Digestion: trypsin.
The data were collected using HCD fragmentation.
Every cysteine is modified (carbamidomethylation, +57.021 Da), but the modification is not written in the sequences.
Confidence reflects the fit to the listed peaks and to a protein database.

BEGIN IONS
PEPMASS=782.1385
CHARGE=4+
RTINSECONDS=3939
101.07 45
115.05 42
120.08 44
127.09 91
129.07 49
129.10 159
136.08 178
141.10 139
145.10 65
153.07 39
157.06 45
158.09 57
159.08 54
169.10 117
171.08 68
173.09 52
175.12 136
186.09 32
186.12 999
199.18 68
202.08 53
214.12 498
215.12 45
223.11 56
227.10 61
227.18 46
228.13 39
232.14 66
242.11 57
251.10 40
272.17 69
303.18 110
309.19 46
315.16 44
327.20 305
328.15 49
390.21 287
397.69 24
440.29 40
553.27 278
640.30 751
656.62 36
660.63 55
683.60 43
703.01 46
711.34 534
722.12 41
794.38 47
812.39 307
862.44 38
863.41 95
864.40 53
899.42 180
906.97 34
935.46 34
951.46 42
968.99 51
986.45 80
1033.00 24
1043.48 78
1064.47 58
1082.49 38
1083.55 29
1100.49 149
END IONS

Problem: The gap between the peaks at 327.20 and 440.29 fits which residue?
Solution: A residue mass of 113.08, that of leucine or isoleucine (L/I), matches the observed gap of 113.09.

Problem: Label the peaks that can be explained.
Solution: 175.12 [y1]; 232.14 [y2]; 303.18 [y3]; 390.21 [y4]; 553.27 [y5]; 640.30 [y6]; 711.34 [y7]; 812.39 [y8]; 899.42 [y9]; 986.45 [y10]; 1043.48 [y11]; 1100.49 [y12]; 214.12 [b2]; 327.20 [b3]; 440.29 [b4]; 158.09 [y1-17]; 794.38 [y8-18]; 397.69 [y8-18^2]; 1082.49 [y12-18]; 309.19 [b3-18]; 186.12 [a2]; 115.05 [internal GG]; 129.07 [internal AG]; 145.10 [internal TA-28]; 159.08 [internal TG]; 173.09 [internal TA]; 186.09 [internal AGG]; 199.18 [internal LL-28]; 202.08 [internal NS]; 223.11 [internal SY-28]; 227.10 [internal PE]; 227.18 [internal LL]; 228.13 [internal LN]; 251.10 [internal SY]; 315.16 [internal LNS]; 328.15 [internal PET]; 101.07 [imm Q]; 136.08 [imm Y]; 215.12 [b2+i]

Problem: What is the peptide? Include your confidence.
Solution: NVLLNSLQKEDKSPETGTAGGSSTASYSAGR
Estimated probability: 99%

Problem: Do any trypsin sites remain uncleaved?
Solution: The chain stayed uncut after K9 and K12, which makes 2.

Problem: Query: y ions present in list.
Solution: y1, y2, y3, y4, y5, y6, y7, y8, y9, y10, y11 and y12.